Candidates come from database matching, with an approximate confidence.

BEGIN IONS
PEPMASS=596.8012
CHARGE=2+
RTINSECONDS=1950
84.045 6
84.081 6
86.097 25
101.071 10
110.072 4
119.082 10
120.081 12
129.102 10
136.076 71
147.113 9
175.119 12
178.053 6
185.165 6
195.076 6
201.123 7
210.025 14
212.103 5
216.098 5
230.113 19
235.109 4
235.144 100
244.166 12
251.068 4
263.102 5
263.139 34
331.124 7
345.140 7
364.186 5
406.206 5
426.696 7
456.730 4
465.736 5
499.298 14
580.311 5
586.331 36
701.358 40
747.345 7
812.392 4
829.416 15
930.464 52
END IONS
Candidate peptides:
1) YVTQDSPNLR 0.99
Mods: none; Chemical formula: C51H81N15O18; Precursor error: -0.5 ppm; Intensity explained: 78%; Bonds covered: 6 of 9; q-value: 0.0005; Source protein: Aminopeptidase (PLOB_00050145, A0ABN8Q1J9); Position in protein: 624-633; Species: Porites lobata; Cleavage: one end was not made by the enzyme
Peak labels: 84.045 immonium Q-NH3 | 86.097 immonium L/I | 101.071 immonium Q | 136.076 immonium Y | 175.119 y1 | 201.123 internal VT | 212.103 internal PN | 230.113 internal TQ | 235.144 a2 | 263.139 b2 | 331.124 internal QDS | 345.140 internal TQD | 364.186 b3 | 406.206 y7-H2O^2 | 456.730 y8-H2O^2 | 465.736 y8^2 | 499.298 y4 | 586.331 y5 | 701.358 y6 | 812.392 y7-NH3 | 829.416 y7 | 930.464 y8

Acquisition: Source organism: Porites lobata. Sample details: material: coral fragment; extract: host S9 post-mitochondrial protein fraction, tryptic digest. Protein cleavage by trypsin. How were the spectra acquired? On Q Exactive, using HCD.